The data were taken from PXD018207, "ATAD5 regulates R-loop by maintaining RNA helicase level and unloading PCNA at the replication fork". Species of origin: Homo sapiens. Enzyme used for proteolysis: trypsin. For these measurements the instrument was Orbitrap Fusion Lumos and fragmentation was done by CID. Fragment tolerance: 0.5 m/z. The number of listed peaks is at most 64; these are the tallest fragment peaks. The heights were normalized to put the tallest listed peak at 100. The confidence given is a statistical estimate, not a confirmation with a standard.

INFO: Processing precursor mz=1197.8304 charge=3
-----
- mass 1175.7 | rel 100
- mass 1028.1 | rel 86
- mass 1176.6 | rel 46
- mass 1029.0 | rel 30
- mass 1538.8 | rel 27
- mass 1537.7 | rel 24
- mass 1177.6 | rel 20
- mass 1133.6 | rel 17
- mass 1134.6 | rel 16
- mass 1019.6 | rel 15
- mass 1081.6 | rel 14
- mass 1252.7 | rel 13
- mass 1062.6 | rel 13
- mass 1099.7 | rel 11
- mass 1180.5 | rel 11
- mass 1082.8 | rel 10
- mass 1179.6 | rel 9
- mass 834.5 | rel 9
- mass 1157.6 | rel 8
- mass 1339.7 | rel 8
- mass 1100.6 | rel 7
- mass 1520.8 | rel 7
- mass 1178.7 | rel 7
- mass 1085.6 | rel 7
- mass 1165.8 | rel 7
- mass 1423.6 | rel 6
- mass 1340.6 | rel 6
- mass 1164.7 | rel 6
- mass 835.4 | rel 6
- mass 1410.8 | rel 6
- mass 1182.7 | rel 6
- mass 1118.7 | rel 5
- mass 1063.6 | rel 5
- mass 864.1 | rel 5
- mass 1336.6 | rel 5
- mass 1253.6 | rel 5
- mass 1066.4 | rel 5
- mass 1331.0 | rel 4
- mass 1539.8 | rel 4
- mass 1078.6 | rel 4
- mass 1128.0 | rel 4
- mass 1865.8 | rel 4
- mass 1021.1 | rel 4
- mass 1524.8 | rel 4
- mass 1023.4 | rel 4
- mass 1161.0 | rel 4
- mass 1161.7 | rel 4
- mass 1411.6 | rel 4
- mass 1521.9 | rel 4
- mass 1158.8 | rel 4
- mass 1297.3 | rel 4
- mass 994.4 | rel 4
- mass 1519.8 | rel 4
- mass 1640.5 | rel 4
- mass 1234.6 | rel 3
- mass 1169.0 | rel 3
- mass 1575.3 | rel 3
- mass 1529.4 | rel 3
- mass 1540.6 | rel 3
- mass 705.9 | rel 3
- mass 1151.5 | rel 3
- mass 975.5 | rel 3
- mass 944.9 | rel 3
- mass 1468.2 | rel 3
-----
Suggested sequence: SLLESEDC(cam)KLPC(triox)NPC(cam)ATTNASGNSC(cam)GPC(cam)GTSQK
Estimated confidence: uncertain, 40%
Other candidates: other [uncertain, 60%]
Observed mass: 3590.469 Da
Assignments:
mz,ion
1175.7,b10
1028.1,y20++
1176.6,b10 M+1
1538.8,b13 M+1
1537.7,b13
1081.6,y10
1252.7,y12
1062.6,b9
1082.8,y10 M+1
834.5,y8
1157.6,b10-H2O
1339.7,y13
1520.8,b13-NH3
1423.6,b12
1340.6,y13 M+1
835.4,y8 M+1
1410.8,y14
864.1,y17++
1253.6,y12 M+1
1865.8,b16
1524.8,y15
1411.6,y14 M+1
1521.9,b13-NH3 M+1
1158.8,b10-H2O M+1
994.4,y9
1519.8,b13-H2O
1234.6,y12-H2O
1575.3,y29++
705.9,y14++